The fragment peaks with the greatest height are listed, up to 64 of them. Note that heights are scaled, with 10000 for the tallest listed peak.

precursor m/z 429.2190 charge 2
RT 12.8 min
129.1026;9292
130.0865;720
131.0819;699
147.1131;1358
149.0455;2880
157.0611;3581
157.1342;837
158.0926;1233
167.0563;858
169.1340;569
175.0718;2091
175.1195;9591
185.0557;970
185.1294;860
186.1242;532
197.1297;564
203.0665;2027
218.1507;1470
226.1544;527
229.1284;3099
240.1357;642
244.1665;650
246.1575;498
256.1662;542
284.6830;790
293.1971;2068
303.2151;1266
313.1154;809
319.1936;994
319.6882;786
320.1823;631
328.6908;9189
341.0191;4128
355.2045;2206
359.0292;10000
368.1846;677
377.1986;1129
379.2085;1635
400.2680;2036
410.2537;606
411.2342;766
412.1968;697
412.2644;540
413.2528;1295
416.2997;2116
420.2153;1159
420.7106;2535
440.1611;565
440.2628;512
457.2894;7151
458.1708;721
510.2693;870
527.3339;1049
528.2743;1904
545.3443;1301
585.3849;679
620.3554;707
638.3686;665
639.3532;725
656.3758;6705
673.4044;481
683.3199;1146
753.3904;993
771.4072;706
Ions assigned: 175.1195 y1 +R, 303.2151 y2 +K, 400.2680 y3 +P, 457.2894 y4 +G, 585.3849 y5 +K, 293.1971 y5^2, 458.1708 b4, 683.3199 b6 +PK, 158.0926 y1-NH3, 440.2628 y4-NH3, 284.6830 y5-NH3^2, 440.1611 b4-H2O, 420.2153 precursor-H2O^2, 420.7106 precursor-NH3^2
Likeliest peptide: C(pyrocam)EKGPKR [0.75] / anything else [0.25]

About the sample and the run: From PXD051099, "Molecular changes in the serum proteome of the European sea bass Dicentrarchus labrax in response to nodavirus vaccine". The analysed material came from Dicentrarchus labrax. The sample: material: blood serum. Proteolysis: trypsin. The instrument in this experiment was Orbitrap Exploris 480.